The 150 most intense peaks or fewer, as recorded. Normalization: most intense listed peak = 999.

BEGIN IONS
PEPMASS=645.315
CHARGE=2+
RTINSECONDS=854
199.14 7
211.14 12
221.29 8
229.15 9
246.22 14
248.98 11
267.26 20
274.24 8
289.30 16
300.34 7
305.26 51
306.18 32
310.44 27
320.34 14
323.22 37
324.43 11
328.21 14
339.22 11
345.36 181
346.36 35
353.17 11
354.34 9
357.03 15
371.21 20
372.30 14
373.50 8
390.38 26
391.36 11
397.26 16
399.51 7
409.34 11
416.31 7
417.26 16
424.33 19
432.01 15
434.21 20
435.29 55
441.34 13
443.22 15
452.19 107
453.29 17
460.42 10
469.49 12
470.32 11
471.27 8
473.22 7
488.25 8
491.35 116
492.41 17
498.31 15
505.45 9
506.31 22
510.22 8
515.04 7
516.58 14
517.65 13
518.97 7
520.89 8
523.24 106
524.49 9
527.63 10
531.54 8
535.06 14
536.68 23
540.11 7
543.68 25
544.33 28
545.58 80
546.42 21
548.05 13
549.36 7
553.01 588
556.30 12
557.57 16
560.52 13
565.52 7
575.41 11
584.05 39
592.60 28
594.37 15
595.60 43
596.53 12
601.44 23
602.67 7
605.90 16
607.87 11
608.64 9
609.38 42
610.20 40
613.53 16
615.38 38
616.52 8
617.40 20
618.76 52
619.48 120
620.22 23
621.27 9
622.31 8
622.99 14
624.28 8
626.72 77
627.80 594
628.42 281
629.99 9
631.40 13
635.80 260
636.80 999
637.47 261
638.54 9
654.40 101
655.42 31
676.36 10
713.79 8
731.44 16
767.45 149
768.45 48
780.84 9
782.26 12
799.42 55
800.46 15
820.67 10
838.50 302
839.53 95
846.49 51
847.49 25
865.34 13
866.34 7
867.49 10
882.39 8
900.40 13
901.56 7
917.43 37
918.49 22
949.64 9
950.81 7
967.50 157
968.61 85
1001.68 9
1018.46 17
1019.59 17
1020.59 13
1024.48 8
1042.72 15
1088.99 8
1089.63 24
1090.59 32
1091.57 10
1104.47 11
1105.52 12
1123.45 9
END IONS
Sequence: ANHEAIYTTNR
Estimated probability: 0.99
Mods: none; Calculated mass: 1288.6160 Da; Intensity explained: 32%; Backbone bonds with an ion: 7 of 10; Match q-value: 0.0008; Order not fixed by the main ion series: A1-N2, T9-R11
Ion assignments:
390.38	y3+
491.35	y4+
654.40	y5+
767.45	y6+
838.50	y7+
967.50	y8+
553.01	y9++
323.22	b3+
452.19	b4+
523.24	b5+
799.42	b7+
305.26	b3-H2O+
434.21	b4-H2O+
435.29	b4-NH3+
506.31	b5-NH3+
453.29	b4+ isotope
492.41	y4+ isotope
655.42	y5+ isotope
768.45	y6+ isotope
800.46	b7+ isotope
839.53	y7+ isotope
968.61	y8+ isotope

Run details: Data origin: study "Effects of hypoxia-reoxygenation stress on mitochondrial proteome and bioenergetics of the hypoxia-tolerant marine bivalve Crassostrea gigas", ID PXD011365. The analysed material came from Magallana gigas. Recorded for this sample: material: gill mitochondria. The proteins had been digested by trypsin. MS2 fragmentation method: CID. Low-resolution MS/MS; allow 0.5 m/z on fragment masses.